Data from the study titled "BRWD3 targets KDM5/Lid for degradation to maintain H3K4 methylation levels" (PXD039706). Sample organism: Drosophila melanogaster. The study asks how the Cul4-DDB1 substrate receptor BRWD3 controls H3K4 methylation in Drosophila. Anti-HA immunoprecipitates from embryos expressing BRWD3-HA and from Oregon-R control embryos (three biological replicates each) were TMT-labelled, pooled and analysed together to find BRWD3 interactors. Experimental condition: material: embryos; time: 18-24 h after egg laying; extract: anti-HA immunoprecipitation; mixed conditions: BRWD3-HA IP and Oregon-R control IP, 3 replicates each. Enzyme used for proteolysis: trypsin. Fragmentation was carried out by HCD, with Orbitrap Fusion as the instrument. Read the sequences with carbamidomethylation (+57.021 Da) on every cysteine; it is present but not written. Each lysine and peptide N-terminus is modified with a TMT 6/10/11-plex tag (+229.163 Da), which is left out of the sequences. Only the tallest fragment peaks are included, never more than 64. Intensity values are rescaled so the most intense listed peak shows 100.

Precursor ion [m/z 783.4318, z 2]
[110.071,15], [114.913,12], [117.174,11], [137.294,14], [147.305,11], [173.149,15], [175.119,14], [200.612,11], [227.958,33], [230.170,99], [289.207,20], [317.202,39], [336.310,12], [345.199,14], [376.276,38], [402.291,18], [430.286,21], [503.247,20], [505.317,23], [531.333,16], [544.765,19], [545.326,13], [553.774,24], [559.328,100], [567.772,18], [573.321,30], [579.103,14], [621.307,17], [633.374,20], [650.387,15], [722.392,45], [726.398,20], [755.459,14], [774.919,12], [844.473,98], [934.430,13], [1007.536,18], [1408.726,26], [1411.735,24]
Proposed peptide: SLEYPNQEK
Estimated probability: 0.99
Calculated monoisotopic mass: 1564.8503 Da; Precursor error: -0.8 ppm; Share of listed intensity explained: 59%; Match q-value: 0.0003; Precursor neutral mass: 1564.849 Da; Residues the ladder does not order: P5-N6
Ion assignments: b3+ = 559.328; tag ion = 230.170; y5+ = 844.473; b4+ = 722.392; b1+ = 317.202; y1+ = 376.276; y2+ = 505.317; b2+ = 430.286; internal-LEYP = 503.247; y3+ = 633.374; a1+ = 289.207; a2+ = 402.291; y6+ = 1007.536; a3+ = 531.333; prec-NH3++ = 774.919